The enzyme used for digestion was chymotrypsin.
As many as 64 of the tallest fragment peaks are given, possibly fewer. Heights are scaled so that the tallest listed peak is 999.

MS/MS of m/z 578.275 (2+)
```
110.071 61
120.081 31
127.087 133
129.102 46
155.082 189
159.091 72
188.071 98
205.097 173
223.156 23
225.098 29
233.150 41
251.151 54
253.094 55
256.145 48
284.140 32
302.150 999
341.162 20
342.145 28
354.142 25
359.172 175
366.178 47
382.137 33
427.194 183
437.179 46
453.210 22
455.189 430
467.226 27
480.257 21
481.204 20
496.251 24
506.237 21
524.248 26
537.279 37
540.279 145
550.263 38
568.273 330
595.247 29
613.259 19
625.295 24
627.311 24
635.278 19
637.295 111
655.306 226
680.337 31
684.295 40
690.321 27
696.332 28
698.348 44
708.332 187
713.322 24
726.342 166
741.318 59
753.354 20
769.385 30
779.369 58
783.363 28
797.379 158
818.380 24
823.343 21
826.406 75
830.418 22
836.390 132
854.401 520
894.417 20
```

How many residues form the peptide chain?
11 residues.

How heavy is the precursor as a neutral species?
1154.535 Da [(m/z − 1.00728) × 2].

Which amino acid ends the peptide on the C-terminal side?
Tryptophan [W].

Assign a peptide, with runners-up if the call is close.
TTDHISAAGPW
Confidence in the match: 0.99

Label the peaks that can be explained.
H immonium at 110.07, internal GP-CO at 127.09, internal GP at 155.08, W immonium at 159.09, y1 at 205.10, internal HI-CO at 223.16, internal DH-CO at 225.10, internal HI at 251.15, internal DH at 253.09, y2-H2O at 284.14, y2 at 302.15, y3-H2O at 341.16, internal TDH at 354.14, y3 at 359.17, internal DHI at 366.18, a4 at 427.19, b4-H2O at 437.18, internal DHIS at 453.21, b4 at 455.19, b10-H2O++ at 467.23, a5 at 540.28, b5-H2O at 550.26, b5 at 568.27, a6 at 627.31, b6-H2O at 637.30, b6 at 655.31, a7 at 698.35, b7-H2O at 708.33, b7 at 726.34, a8 at 769.39, b8-H2O at 779.37, b8 at 797.38, a9 at 826.41, b9-H2O at 836.39, b9 at 854.40